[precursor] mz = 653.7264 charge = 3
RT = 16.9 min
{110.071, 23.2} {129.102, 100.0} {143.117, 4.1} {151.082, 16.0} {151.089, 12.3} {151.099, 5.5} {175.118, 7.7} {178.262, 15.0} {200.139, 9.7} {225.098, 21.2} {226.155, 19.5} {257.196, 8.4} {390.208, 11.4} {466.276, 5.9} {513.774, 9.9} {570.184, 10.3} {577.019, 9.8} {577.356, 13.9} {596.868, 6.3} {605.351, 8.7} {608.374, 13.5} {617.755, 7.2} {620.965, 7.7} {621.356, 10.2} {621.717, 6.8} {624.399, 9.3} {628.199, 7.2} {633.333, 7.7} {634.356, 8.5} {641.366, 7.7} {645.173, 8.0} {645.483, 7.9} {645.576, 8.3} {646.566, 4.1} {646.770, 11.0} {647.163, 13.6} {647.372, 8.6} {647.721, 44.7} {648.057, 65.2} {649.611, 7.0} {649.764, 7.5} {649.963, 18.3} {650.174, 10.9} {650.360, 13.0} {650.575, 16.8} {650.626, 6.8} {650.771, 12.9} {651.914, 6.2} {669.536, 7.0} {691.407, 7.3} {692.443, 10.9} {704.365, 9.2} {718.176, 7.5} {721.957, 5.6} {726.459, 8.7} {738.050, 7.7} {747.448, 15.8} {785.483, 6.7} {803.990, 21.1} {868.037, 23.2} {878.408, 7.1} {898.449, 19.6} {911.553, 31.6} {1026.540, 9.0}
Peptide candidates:
1) HSKIIIIKKGHAKDSQR (secure)
Calculated monoisotopic mass: 1958.1538 Da
Precursor mass error: +1.8 ppm
Bonds covered: 11 of 16
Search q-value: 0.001
From protein: Insulin-like growth factor-binding protein 3 (IGFBP3, P17936)
Protein positions: 169-185
Protein's organism: Homo sapiens
Peak identities:
175.118,y1
390.208,y3
633.333,y5
704.365,y6
898.449,y8
1026.540,y9
513.774,y9++
747.448,y13++
803.990,y14++
868.037,y15++
911.553,y16++
225.098,b2
466.276,b4
692.443,b6
785.483,b14++
647.721,prec-H2O+++
200.139,internal-AK
257.196,internal-KK
110.071,Imm-H
648.057,prec-H2O+++ M+1

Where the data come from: Species sampled: Homo sapiens. Sample details: material: brain tumor tissue; clinical group: medulloblastoma; extract: HLA class II immunoprecipitation (Tü39 and L243). The peptides went into the measurement without being digested by a protease. The instrument was Orbitrap Fusion Lumos, and the fragmentation method was HCD.